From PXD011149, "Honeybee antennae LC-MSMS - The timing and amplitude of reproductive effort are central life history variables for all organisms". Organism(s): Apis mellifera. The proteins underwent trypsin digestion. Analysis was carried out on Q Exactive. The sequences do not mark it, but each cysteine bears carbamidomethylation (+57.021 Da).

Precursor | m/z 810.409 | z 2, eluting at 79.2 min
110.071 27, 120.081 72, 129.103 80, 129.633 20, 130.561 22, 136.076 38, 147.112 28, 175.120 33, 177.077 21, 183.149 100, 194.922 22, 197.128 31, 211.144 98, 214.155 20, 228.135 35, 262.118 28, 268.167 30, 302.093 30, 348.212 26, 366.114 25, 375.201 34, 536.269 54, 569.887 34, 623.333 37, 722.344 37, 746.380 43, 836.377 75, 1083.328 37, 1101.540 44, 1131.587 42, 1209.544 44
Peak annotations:
147.112: y1
536.269: y6
722.344: y7
836.377: y8
1209.544: y11
211.144: b2
129.103: y1-H2O
183.149: a2
Peptide call: LPLSEMLNWGTGSSK
Estimated confidence: 90%
Theoretical neutral mass: 1618.8025 Da; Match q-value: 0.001; Protein's organism: Apis mellifera; Precursor neutral mass: 1618.803 Da